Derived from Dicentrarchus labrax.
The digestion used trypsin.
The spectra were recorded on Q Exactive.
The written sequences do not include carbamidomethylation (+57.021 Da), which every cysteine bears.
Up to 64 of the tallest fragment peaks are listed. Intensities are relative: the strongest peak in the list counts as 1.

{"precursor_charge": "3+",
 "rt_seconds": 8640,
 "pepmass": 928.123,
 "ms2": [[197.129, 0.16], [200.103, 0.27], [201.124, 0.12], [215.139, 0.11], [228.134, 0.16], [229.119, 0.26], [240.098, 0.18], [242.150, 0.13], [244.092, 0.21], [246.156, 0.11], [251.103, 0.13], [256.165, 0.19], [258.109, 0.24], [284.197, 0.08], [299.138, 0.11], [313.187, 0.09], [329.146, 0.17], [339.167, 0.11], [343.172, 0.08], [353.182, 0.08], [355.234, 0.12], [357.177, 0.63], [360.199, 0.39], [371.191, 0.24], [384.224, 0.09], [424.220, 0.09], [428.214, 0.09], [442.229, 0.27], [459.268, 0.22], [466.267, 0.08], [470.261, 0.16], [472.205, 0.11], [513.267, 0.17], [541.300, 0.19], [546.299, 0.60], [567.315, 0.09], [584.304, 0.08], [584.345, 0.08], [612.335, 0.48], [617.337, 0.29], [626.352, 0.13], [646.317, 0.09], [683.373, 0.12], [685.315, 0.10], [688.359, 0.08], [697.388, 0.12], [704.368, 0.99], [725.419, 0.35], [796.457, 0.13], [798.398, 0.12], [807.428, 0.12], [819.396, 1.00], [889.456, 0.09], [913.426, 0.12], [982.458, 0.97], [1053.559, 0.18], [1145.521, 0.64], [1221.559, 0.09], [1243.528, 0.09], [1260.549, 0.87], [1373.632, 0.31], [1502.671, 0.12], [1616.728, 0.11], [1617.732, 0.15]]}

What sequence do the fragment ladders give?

The uncharged mass of the precursor at m/z 928.123 (3+) is 2781.347 Da.

y-ion ladder, read starting at the C-terminus, from H2O plus a proton (19.018):
y2 246.156: +227.138 = tentatively A + R, or L/I + N, or Q + V, order unknown
y3 360.199: +114.043 = N
y4 459.268: +99.069 = V
y5 546.299: +87.031 = S
y6 617.337: +71.038 = A
y7 704.368: +87.031 = S
y8 819.396: +115.028 = D
y9 982.458: +163.062 = Y
y10 1145.521: +163.063 = Y
y11 1260.549: +115.028 = D
y12 1373.632: +113.083 = L/I
y13 1502.671: +129.039 = E
y14 1616.728: +114.057 = N
Subtract the last y ion from the whole peptide (MH+): 1165.63 = unidentified residues

Here is the b series, read from the N-terminus and starting from a proton (1.007):
b2 229.119: +228.112 = tentatively D + L/I, or E + V, or M + P, order unknown
b3 357.177: +128.058 = Q
b4 470.261: +113.084 = L/I
b5 541.300: +71.039 = A
b6 612.335: +71.035 = A
b7 725.419: +113.084 = L/I
b8 796.457: +71.038 = A
b10 1053.559: +257.102 = tentatively A + W, or C(+57.02) + P, or E + Q, order unknown

b 1053.559 plus y 1616.728 differs from the neutral mass plus two protons by 113.07 = L/I

Combined: {228.112}QLAALA{257.102}LNELDYYDSASVN{227.138}. These steps give only the mass of each gap. Read L as L or I.

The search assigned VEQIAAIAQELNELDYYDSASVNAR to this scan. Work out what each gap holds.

228.112 Da is VE, whose residues add up to 228.111.
257.102 Da is QE, whose residues add up to 257.101.
227.138 Da is AR, whose residues add up to 227.138.
Whole peptide: calculated 2781.346 Da, measured 2781.347.

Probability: 99%
Labelled peaks:
m/z 200.103: int. AQ
m/z 201.124: a2+
m/z 228.134: int. LN
m/z 229.119: b2+
m/z 240.098: int. EQ-H2O
m/z 242.150: int. QI
m/z 244.092: int. NE
m/z 246.156: y2+
m/z 256.165: int. IAA
m/z 258.109: int. EQ
m/z 313.187: int. QIA
m/z 329.146: int. AQE
m/z 339.167: b3-H2O+
m/z 343.172: y3-NH3+
m/z 353.182: int. EQI-H2O
m/z 357.177: b3+
m/z 360.199: y3+
m/z 371.191: int. EQI
m/z 384.224: int. QIAA
m/z 442.229: int. EQIA
m/z 459.268: y4+
m/z 470.261: b4+
m/z 472.205: int. NELD
m/z 541.300: b5+
m/z 546.299: y5+
m/z 612.335: b6+
m/z 617.337: y6+
m/z 704.368: y7+
m/z 725.419: b7+
m/z 796.457: b8+
m/z 819.396: y8+
m/z 982.458: y9+
m/z 1053.559: b10+
m/z 1145.521: y10+
m/z 1243.528: y11-NH3+
m/z 1260.549: y11+
m/z 1373.632: y12+
m/z 1502.671: y13+
m/z 1616.728: y14+
m/z 1617.732: y14+ iso1